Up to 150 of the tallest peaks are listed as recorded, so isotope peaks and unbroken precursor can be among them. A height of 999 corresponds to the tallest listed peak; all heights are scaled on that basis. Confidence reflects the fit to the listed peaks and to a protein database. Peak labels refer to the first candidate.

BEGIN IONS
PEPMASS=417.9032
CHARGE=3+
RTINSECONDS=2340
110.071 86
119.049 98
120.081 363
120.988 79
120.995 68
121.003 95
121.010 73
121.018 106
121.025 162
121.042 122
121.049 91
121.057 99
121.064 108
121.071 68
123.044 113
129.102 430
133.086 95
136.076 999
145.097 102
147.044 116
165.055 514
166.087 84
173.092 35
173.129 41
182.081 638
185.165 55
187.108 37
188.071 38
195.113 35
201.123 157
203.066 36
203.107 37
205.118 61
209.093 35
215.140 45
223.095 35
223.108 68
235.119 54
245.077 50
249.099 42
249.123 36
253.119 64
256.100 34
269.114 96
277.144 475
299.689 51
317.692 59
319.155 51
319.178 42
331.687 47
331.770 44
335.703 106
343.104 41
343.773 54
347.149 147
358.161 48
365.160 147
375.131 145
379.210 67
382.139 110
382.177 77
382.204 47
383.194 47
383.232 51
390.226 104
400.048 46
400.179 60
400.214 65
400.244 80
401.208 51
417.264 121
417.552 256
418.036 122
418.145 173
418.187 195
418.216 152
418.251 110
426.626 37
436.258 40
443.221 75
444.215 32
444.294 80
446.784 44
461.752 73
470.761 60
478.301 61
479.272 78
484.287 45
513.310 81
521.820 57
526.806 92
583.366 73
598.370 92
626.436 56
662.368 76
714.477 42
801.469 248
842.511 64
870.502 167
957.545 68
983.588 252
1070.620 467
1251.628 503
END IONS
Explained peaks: [(182.08, "y1 +Y"), (269.11, "y2 +S"), (129.10, "b2(2+) +KK"), (626.44, "b5 +KQL"), (870.50, "b7 +ED"), (983.59, "b8 +L"), (1070.62, "b9 +S"), (526.81, "b9-H2O(2+)"), (842.51, "a7"), (358.16, "internal-LED"), (136.08, "imm Y")]
Candidate: KKKQLEDLSY
Reliability: 99%
Next best: none close
Modifications: none; Molecular formula: C56H94N14O18; Theoretical neutral mass: 1250.6871 Da; Error: +0.6 ppm; Intensity explained: 27%; Cleavages seen: 5 of 9; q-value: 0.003; Neutral mass: 1250.688 Da

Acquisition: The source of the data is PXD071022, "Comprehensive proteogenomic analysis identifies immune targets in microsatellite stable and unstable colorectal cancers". The sample was obtained from Homo sapiens. Recorded for this sample: material: primary tumor tissue (colon); clinical group: colorectal adenocarcinoma; extract: HLA class I peptides (W6/32 immunoprecipitation). Note that the peptides were measured with no protease digestion. The instrument was Orbitrap Ascend.